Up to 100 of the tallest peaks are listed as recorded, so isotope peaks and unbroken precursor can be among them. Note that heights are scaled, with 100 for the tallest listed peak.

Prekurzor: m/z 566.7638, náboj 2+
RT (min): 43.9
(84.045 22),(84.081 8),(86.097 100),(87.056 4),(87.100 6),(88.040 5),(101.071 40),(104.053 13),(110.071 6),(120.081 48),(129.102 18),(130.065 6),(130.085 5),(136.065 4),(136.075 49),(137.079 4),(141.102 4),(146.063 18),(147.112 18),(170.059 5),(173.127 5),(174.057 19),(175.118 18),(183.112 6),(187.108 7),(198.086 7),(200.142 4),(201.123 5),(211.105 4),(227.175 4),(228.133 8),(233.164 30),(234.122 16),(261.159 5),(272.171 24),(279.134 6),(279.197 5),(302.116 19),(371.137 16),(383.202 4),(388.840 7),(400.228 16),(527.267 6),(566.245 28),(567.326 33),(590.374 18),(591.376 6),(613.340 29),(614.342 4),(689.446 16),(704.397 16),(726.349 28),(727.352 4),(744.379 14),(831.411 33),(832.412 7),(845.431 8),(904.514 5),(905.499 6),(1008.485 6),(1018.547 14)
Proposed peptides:
* [Acetyl]-MQSMNVQPR, probability 0.99
Mods: acetylation on the N-terminus
Monoisotopic mass: 1131.5165 Da
Error: -3.0 ppm
Intensity explained: 33%
Backbone bonds with an ion: 7 of 8
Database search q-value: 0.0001
Protein match: Poly(A) ribonuclease POP2 (POP2, P39008)
Position in protein: 1-9
Species: Saccharomyces cerevisiae
Order not shown by the fragments: N5-V6
Assignments:
ion	m/z
imm. Q-NH3	84.045
imm. N	87.056
imm. Q	101.071
imm. M	104.053
a1	146.063
b1	174.057
y1	175.118
y2	272.171
b2	302.116
b3-H2O	371.137
y3-NH3	383.202
y3	400.228
y5	613.340
y5 M+1	614.342
y6	744.379
y7	831.411
y7 M+1	832.412

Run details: Material from Saccharomyces cerevisiae was analysed. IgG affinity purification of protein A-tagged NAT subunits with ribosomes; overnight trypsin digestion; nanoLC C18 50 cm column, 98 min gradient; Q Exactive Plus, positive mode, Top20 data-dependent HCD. Sample details: strain: BY4741; material: cells; genotype: ARD1-protein A tagged; treatment: bait Ard1p (NatA); extract: IgG affinity purification of translating ribosomes (sel-TRAP). Digestion was done with trypsin. The fragmentation method was HCD.